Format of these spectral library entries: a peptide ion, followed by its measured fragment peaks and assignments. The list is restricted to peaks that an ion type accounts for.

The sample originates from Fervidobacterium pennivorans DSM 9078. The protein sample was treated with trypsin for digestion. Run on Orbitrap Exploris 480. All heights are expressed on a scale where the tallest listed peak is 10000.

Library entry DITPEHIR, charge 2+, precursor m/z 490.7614
(752.405 : 2941) = y6+
(651.356 : 7689) = y5+
(554.305 : 1601) = y4+
(425.262 : 1669) = y3+
(376.706 : 1399) = y6++
(326.182 : 3385) = y5++
(229.118 : 3293) = b2+
(201.123 : 10000) = a2+
(175.119 : 4505) = y1+
Conf.: confident, 99%

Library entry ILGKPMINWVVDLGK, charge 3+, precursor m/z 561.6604
(1271.676 : 3186) = y11+
(1043.582 : 1294) = y9+
(930.502 : 1682) = y8+
(867.500 : 1022) = b8+
(816.466 : 1198) = y7+
(640.383 : 813) = b6+
(636.845 : 1681) = y11++ iso1
(636.344 : 1528) = y11++
(630.378 : 2474) = y6+
(531.314 : 3030) = y5+
(513.300 : 970) = y5-H2O+
(456.224 : 761) = internal-PMIN
(432.245 : 1718) = y4+
(317.217 : 2864) = y3+
(245.129 : 992) = internal-MI
(229.100 : 1987) = internal-PM
(227.176 : 1907) = b2+
(215.103 : 627) = internal-VD
(204.134 : 2400) = y2+
(201.105 : 975) = internal-PM-CO
(199.180 : 5977) = a2+
(186.123 : 4565) = y2-H2O+
(159.091 : 4705) = immonium W
(147.113 : 2610) = y1+
(130.086 : 1517) = y1-NH3+
(129.102 : 10000) = y1-H2O+
Conf.: confident, 99%

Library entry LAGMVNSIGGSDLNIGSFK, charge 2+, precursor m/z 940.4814
(1507.774 : 1279) = y15+
(1408.703 : 4539) = y14+
(1390.684 : 397) = y14-H2O+
(1294.662 : 2827) = y13+
(1207.628 : 2595) = y12+
(1094.545 : 10000) = y11+
(1076.533 : 645) = y11-H2O+
(1037.524 : 2251) = y10+
(980.499 : 848) = y9+
(893.477 : 682) = y8+
(778.446 : 1415) = y7+
(673.331 : 490) = b7+
(665.361 : 1807) = y6+
(656.309 : 459) = b7-NH3+
(655.322 : 563) = b7-H2O+
(551.320 : 1331) = y5+
(472.261 : 682) = b5+
(444.265 : 964) = a5+
(438.233 : 3374) = y4+
(381.215 : 626) = y3+
(373.189 : 2018) = b4+
(359.173 : 1499) = internal-AGMV
(294.181 : 699) = y2+
(288.138 : 624) = internal-GMV
(260.106 : 1346) = internal-AGM
(242.149 : 5049) = b3+
(228.134 : 530) = internal-LN
(214.119 : 523) = internal-VN
(202.082 : 434) = internal-NS
(189.069 : 659) = internal-GM
(185.128 : 1129) = b2+
(157.133 : 609) = a2+
(147.112 : 986) = y1+
(130.086 : 500) = y1-NH3+
(129.102 : 1331) = y1-H2O+
(120.081 : 773) = immonium F
Conf.: confident, 99%

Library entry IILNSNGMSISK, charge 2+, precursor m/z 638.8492
(1163.615 : 412) = y11+
(1050.524 : 5645) = y10+
(1033.498 : 1059) = y10-NH3+
(937.441 : 3555) = y9+
(920.413 : 585) = y9-NH3+
(823.394 : 2167) = y8+
(736.367 : 1105) = y7+
(712.403 : 349) = b7+
(622.315 : 1313) = y6+
(565.296 : 289) = y5+
(434.261 : 1294) = y4+
(347.228 : 452) = y3+
(340.258 : 242) = b3+
(315.166 : 330) = internal-LNS
(234.145 : 1434) = y2+
(228.134 : 761) = internal-LN
(227.175 : 4919) = b2+
(216.135 : 299) = y2-H2O+
(199.180 : 10000) = a2+
(147.113 : 990) = y1+
(130.086 : 520) = y1-NH3+
(129.102 : 2363) = y1-H2O+
Conf.: confident, 99%